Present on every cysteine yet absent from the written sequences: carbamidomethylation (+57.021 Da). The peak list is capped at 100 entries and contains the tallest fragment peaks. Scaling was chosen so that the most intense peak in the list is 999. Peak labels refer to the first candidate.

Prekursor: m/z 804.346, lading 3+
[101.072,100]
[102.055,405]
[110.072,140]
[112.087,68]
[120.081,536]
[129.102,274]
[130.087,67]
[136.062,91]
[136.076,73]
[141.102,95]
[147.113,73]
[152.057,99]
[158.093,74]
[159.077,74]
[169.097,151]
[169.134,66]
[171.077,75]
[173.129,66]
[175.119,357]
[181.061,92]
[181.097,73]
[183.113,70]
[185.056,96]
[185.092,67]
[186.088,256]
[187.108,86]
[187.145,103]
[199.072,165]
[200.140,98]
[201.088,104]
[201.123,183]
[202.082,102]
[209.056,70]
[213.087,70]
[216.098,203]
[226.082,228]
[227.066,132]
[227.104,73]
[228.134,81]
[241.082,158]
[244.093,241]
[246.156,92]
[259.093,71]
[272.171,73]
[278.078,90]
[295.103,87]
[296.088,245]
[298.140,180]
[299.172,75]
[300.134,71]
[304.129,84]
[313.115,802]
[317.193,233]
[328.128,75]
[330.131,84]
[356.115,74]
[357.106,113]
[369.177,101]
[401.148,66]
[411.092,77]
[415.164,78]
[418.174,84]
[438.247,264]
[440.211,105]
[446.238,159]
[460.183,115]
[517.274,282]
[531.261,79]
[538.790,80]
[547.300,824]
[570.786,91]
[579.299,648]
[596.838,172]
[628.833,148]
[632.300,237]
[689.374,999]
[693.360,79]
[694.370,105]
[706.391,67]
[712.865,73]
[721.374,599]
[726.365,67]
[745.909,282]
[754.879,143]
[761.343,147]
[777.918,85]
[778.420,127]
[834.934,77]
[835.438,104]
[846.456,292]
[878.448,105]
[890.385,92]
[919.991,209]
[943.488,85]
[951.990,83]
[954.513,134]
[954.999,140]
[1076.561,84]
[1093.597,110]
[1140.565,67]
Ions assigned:
m/z 313.115: b3-H3PO4
m/z 579.299: y10-H3PO4(2+)
m/z 721.374: y13-H3PO4(2+)
m/z 120.081: imm. F
m/z 102.055: imm. E
m/z 175.119: y1
m/z 438.247: y4-H3PO4
m/z 244.093: b2
m/z 226.082: b2-H2O
m/z 216.098: a2
m/z 628.833: y11-H3PO4(2+)
m/z 761.343: y13-H2O(2+)
m/z 227.066: b2-NH3
m/z 778.420: y14-H3PO4(2+) isotope
m/z 460.183: b4-H3PO4
m/z 878.448: y16-H3PO4(2+)
m/z 835.438: y15-H3PO4(2+) isotope
m/z 101.072: imm. Q
m/z 777.918: y14-H3PO4(2+)
m/z 951.990: y17-H3PO4(2+)
m/z 411.092: b3
m/z 834.934: y15-H3PO4(2+)
m/z 299.172: int IGQ
m/z 158.093: y1-NH3
m/z 112.087: imm. R-NH3
Putative peptide: NES(ph)FSNIGQVPM(ox)FATRPPS(ph)R
Confidence in the match: 85%
Alternatives: NES(ph)FSNIGQVPM(ox)FAT(ph)RPPSR (prob. 10%)
The doubt is over which residue is modified.
Formula: C97H153N29O37P2S; Bonds covered: 3 of 19; Precursor neutral mass: 2410.016 Da

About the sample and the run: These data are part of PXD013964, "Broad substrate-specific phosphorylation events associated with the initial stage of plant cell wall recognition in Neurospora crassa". Biological source: Neurospora crassa. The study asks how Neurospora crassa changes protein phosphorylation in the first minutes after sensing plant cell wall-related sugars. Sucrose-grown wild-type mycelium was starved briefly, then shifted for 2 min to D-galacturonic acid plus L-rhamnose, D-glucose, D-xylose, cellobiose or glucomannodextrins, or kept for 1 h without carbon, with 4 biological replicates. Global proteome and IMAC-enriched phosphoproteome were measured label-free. The spectra were recorded on Q Exactive.